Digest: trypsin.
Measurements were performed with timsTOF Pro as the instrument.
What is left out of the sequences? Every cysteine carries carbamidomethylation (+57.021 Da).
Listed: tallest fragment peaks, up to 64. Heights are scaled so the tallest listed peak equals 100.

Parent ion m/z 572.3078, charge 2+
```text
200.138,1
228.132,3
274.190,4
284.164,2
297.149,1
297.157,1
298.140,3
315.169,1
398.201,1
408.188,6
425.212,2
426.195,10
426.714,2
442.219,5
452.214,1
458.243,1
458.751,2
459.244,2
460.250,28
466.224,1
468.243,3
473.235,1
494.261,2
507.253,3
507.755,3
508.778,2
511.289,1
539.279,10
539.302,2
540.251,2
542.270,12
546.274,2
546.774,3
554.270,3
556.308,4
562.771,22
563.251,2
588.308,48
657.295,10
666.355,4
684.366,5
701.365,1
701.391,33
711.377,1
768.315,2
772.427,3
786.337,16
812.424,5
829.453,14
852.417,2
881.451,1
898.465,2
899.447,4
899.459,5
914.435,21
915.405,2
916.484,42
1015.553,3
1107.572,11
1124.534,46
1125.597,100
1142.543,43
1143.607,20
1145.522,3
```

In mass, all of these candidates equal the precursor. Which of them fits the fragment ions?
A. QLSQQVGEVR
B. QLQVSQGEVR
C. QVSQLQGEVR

C, sequence QVSQLQGEVR. Ion matches (b and y): 4 for A, 6 for B and 12 for C.

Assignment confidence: 99%
Annotated peaks: 200.138 a2 | 228.132 b2 | 274.190 y2 | 297.157 b3-H2O | 298.140 b3-NH3 | 315.169 b3 | 425.212 b4-H2O | 426.195 b4-NH3 | 458.751 y8^2 | 460.250 y4 | 539.279 b5-NH3 | 556.308 b5 | 588.308 y5 | 666.355 b6-H2O | 684.366 b6 | 701.391 y6 | 812.424 y7-NH3 | 829.453 y7 | 852.417 b8-H2O | 898.465 y8-H2O | 899.459 y8-NH3 | 916.484 y8 | 1015.553 y9 | 1143.607 precursor
Probable second peptide in the scan: EVKEDGYFR/2 at m/z 571.78, with 542.270 y4 | 657.295 y5 | 786.337 y6 | 914.435 y7